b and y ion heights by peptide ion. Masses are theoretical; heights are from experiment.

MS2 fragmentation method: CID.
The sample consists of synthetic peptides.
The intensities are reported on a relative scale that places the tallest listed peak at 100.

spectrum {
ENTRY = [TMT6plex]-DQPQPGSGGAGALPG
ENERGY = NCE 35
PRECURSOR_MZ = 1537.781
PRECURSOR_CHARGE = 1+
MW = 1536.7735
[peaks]
{473.256, 3} (b2+); {570.308, 2} (b3+); {698.367, 26} (b4+); {840.421, 10} (y11+); {852.441, 4} (b6+)
{939.473, 7} (b7+); {996.495, 6} (b8+); {1053.516, 7} (b9+); {1065.532, 10} (y13+); {1124.553, 13} (b10+)
{1181.575, 9} (b11+); {1193.591, 1} (y14+); {1252.612, 54} (b12+); {1365.696, 100} (b13+); {1462.749, 2} (b14+)
}

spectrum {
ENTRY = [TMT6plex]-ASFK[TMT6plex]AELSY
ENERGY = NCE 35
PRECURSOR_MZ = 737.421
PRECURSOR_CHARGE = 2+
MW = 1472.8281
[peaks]
{269.113, 1} (y2+); {301.207, 6} (b1+); {388.239, 4} (b2+); {446.786, 10} (b4++); {482.305, 15} (b5++)
{535.308, 3} (b3+); {546.826, 100} (b6++); {603.368, 74} (b7++); {646.884, 59} (b8++); {892.566, 3} (b4+)
{939.535, 6} (y6+); {963.603, 2} (b5+); {1086.603, 5} (y7+); {1092.645, 4} (b6+); {1173.635, 13} (y8+)
{1205.729, 1} (b7+)
}

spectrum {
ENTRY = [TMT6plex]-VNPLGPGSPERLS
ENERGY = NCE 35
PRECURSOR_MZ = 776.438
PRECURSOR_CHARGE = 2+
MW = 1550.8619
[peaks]
{329.239, 31} (b1+); {375.235, 12} (y3+); {421.722, 2} (y8++); {443.282, 58} (b2+); {540.334, 11} (b3+)
{555.301, 2} (y11++); {601.330, 21} (y5+); {612.323, 5} (y12++); {653.418, 41} (b4+); {667.375, 100} (b11++)
{688.362, 6} (y6+); {710.440, 95} (b5+); {723.917, 75} (b12++); {745.384, 41} (y7+); {842.437, 28} (y8+)
{864.514, 8} (b7+); {899.458, 43} (y9+); {951.546, 28} (b8+); {1012.542, 7} (y10+); {1109.595, 85} (y11+)
{1177.641, 23} (b10+); {1223.638, 63} (y12+)
}

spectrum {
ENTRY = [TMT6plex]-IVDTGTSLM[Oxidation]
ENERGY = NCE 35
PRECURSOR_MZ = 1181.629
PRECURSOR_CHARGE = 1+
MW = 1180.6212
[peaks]
{343.254, 5} (b1+); {442.323, 13} (b2+); {557.350, 75} (b3+); {625.286, 1} (y6+); {658.397, 18} (b4+)
{715.419, 14} (b5+); {740.313, 1} (y7+); {816.466, 30} (b6+); {839.382, 7} (y8+); {903.498, 47} (b7+)
{1016.583, 100} (b8+)
}

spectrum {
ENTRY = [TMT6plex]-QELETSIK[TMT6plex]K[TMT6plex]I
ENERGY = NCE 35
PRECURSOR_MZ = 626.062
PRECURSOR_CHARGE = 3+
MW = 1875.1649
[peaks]
{358.229, 19} (b1+); {423.812, 15} (y3++); {480.355, 15} (y4++); {487.271, 34} (b2+); {489.360, 19} (y2+)
{523.871, 19} (y5++); {574.394, 100} (y6++); {600.355, 17} (b3+); {638.916, 17} (y7++); {694.414, 36} (b8++)
{695.458, 74} (y8++); {729.398, 40} (b4+); {759.979, 62} (y9++); {830.446, 9} (b5+); {846.618, 13} (y3+)
{917.478, 6} (b6+); {959.702, 2} (y4+); {1030.562, 4} (b7+); {1046.734, 4} (y5+); {1147.781, 4} (y6+)
}

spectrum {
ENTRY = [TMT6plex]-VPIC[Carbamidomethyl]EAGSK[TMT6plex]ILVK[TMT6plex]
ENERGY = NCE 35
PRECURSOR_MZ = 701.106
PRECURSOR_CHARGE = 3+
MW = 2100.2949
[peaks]
{329.239, 24} (b1+); {376.276, 12} (y1+); {475.344, 7} (y2+); {529.889, 3} (y5++); {539.375, 2} (b3+)
{573.405, 4} (y6++); {588.428, 8} (y3+); {601.915, 6} (y7++); {637.434, 12} (y8++); {757.444, 8} (b10++)
{781.971, 11} (y10++); {813.986, 6} (b11++); {828.449, 5} (b5+); {838.513, 1} (y11++); {863.521, 10} (b12++)
{887.039, 100} (y12++); {899.486, 2} (b6+)
}

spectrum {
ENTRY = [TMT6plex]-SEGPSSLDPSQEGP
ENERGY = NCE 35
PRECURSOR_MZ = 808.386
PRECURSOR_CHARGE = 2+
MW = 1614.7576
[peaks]
{302.135, 3} (y3+); {317.202, 2} (b1+); {430.193, 3} (y4+); {446.245, 7} (b2+); {503.266, 3} (b3+)
{517.225, 2} (y5+); {614.278, 70} (y6+); {687.351, 11} (b5+); {729.305, 37} (y7+); {774.383, 6} (b6+)
{842.389, 2} (y8+); {887.467, 47} (b7+); {929.421, 6} (y9+); {1002.494, 100} (b8+); {1099.547, 3} (b9+)
{1113.506, 2} (y11+); {1170.527, 5} (y12+); {1186.579, 6} (b10+); {1299.570, 1} (y13+); {1314.637, 14} (b11+)
{1443.680, 13} (b12+); {1500.702, 3} (b13+)
}

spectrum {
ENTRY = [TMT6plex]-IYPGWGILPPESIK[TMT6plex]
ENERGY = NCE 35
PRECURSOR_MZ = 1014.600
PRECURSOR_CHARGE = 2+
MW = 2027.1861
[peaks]
{343.254, 9} (b1+); {376.276, 6} (y1+); {489.360, 3} (y2+); {506.318, 23} (b2+); {506.816, 3} (y7++)
{576.392, 10} (y3+); {660.392, 3} (b4+); {705.434, 3} (y4+); {761.945, 3} (y12++); {802.487, 10} (y5+)
{843.477, 6} (y13++); {846.471, 9} (b5+); {899.540, 100} (y6+); {903.493, 15} (b6+); {1016.577, 7} (b7+)
{1125.708, 3} (y8+); {1129.661, 52} (b8+); {1182.729, 13} (y9+); {1368.809, 3} (y10+); {1425.830, 2} (y11+)
{1452.809, 4} (b11+); {1522.883, 24} (y12+); {1652.925, 2} (b13+); {1685.946, 5} (y13+)
}

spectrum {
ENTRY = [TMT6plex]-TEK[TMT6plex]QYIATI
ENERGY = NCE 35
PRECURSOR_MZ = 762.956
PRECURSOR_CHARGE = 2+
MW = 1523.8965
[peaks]
{331.218, 2} (b1+); {460.260, 5} (b2+); {473.292, 13} (b4++); {533.329, 1} (y7++); {554.824, 63} (b5++)
{597.850, 24} (y8++); {611.366, 92} (b6++); {646.884, 100} (b7++); {697.408, 35} (b8++); {817.518, 2} (b3+)
{945.577, 3} (b4+); {1065.651, 5} (y7+); {1108.640, 4} (b5+); {1194.693, 2} (y8+); {1221.724, 2} (b6+)
{1292.761, 2} (b7+)
}

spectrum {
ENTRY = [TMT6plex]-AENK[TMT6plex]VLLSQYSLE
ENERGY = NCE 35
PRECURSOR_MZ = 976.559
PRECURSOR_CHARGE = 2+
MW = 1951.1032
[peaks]
{301.207, 1} (b1+); {430.250, 7} (b2+); {511.240, 3} (y4+); {544.293, 3} (b3+); {557.355, 25} (b6++)
{613.897, 41} (b7++); {639.298, 1} (y5+); {657.413, 20} (b8++); {721.443, 77} (b9++); {726.330, 3} (y6+)
{802.974, 100} (b10++); {839.415, 3} (y7+); {846.490, 100} (b11++); {901.551, 10} (b4+); {903.032, 42} (b12++)
{952.499, 3} (y8+); {1000.619, 16} (b5+); {1113.703, 25} (b6+); {1226.787, 39} (b7+); {1313.819, 9} (b8+)
{1408.825, 2} (y10+); {1441.878, 7} (b9+); {1522.868, 7} (y11+); {1604.941, 2} (b10+); {1651.910, 2} (y12+)
}